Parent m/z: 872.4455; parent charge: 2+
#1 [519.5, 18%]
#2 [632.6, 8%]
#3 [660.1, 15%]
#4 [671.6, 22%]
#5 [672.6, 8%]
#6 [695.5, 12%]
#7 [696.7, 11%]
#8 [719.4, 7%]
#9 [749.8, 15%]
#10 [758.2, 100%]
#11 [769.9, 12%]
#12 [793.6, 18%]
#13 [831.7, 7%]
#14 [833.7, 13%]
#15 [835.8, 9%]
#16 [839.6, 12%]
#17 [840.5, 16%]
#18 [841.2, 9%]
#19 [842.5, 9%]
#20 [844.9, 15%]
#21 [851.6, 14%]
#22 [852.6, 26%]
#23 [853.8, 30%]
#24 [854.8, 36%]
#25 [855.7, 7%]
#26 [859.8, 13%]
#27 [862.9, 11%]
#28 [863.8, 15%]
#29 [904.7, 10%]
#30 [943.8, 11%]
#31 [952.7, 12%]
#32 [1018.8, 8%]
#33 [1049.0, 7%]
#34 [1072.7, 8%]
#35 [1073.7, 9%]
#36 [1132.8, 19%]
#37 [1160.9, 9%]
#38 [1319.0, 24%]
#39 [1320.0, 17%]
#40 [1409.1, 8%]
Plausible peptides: {"TGAPVWNNNASLTVGSR": "99%"}
Modified residues: none | Chemical formula: C74H118N24O25 | Monoisotopic mass: 1742.8700 Da | Precursor mass error: +3.7 ppm | Measured neutral mass: 1742.876 Da | Peptide ends: one end was not made by the enzyme | Stretches of unproven order: T1-G2, P4-V5, N9-A10, T13-R17
Annotation: 758.2 y14++; 1319.0 y12; 1132.8 y11; 519.5 y5; 793.6 y15++; 1320.0 y12 M+1; 840.5 b8; 863.8 parent-H2O++; 660.1 y12++; 904.7 y9; 1018.8 y10; 632.6 y6; 719.4 y7

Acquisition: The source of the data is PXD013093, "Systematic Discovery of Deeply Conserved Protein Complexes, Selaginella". The origin of the sample is Selaginella moellendorffii. Recorded for this sample: run type: fraction series; material: green tissue; extract: native protein extract, size exclusion chromatography; fraction: SEC fraction 03. The protein sample was treated with trypsin for digestion. Instrument of acquisition: Orbitrap Fusion Lumos. Low-resolution MS/MS; allow 0.5 m/z on fragment masses.